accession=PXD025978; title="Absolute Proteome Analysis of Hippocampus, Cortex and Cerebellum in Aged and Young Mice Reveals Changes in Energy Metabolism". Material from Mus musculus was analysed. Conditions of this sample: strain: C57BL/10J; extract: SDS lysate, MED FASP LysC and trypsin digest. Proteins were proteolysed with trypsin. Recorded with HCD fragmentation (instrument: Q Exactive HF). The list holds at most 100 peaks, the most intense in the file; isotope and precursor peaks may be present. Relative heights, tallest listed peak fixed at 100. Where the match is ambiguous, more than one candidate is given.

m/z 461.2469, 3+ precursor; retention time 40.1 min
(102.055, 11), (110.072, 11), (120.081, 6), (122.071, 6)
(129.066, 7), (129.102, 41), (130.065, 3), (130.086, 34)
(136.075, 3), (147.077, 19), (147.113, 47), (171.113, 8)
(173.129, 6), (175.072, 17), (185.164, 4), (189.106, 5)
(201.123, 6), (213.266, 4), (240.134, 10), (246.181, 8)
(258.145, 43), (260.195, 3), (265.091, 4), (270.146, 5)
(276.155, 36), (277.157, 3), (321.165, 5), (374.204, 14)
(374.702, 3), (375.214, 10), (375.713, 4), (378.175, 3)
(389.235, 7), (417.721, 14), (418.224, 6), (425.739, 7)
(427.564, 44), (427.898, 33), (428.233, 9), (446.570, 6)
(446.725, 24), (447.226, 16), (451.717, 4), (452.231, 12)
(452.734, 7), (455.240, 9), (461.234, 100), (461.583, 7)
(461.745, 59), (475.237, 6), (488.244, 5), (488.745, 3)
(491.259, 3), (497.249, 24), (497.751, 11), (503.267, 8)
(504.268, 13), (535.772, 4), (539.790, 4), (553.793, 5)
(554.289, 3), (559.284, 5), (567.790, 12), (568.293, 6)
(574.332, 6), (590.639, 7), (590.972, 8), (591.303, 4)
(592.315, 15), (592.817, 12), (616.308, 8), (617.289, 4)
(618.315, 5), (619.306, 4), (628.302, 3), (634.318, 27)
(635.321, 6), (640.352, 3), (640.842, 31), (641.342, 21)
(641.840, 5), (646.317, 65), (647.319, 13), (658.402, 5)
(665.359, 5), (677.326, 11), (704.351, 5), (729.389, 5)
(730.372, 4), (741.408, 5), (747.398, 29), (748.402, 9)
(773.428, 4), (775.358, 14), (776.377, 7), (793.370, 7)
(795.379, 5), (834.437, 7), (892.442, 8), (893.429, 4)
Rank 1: TPIRSWHDIEK
Probability: 0.99
Chemical formula: C62H96N18O18
Intensity explained: 41%
Bonds covered: 8 of 10
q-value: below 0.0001
Measured neutral mass: 1380.719 Da
Ions assigned:
mz,ion
147.113,y_1
276.155,y_2
389.235,y_3
504.268,y_4
321.165,y_5^2+
535.772,y_8^2+
592.315,y_9^2+
640.842,y_10^2+
427.564,y_10^3+
741.408,b_6
497.249,b_8^2+
553.793,b_9^2+
618.315,b_10^2+
129.102,y_1-H2O
130.086,y_1-NH3
258.145,y_2-H2O
488.244,b_8-H2O^2+
171.113,a_2
455.240,p-H2O^3+
640.352,internal-PIRSW
102.055,imm E
110.072,imm H
277.157,y_2 isotope
427.898,y_10^3+ isotope
428.233,y_10^3+ 2nd isotope
488.745,b_8-H2O^2+ isotope
497.751,b_8^2+ isotope
554.289,b_9^2+ isotope
592.817,y_9^2+ isotope
641.342,y_10^2+ isotope
641.840,y_10^2+ 2nd isotope